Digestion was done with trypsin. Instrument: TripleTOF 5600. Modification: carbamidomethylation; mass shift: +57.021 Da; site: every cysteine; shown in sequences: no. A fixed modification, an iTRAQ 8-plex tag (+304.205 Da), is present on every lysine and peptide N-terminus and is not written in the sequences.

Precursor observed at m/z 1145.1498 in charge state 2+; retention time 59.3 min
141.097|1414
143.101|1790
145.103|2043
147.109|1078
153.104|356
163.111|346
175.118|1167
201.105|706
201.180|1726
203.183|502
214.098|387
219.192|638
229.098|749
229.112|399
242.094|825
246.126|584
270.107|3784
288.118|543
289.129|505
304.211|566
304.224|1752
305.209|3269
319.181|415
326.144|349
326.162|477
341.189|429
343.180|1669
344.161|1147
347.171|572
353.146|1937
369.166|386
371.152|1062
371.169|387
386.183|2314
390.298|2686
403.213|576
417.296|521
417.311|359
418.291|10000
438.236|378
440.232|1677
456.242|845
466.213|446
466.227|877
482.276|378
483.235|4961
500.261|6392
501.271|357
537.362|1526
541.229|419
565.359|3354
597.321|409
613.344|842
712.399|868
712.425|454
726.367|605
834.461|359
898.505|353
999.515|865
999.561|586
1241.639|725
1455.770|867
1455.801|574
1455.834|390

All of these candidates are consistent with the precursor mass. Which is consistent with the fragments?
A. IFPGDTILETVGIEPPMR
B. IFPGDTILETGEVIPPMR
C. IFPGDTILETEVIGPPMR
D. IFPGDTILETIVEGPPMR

Option B: IFPGDTILETGEVIPPMR.

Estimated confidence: very high
Interpreted peaks:
  175.118 y1
  201.105 int(PM-28)
  229.098 int(PM)
  270.107 int(PGD)
  288.118 int(ETG)
  289.129 y2-17
  305.209 cleaved tag
  371.152 int(PGDT)
  386.183 y3-17
  390.298 a1
  403.213 y3
  418.291 b1
  483.235 y4-17
  500.261 y4
  537.362 a2
  565.359 b2
  597.321 int(PGDTIL)
  613.344 y5
  712.425 y6
  834.461 b5
  999.515 y9
  1241.639 y11
  1455.801 y13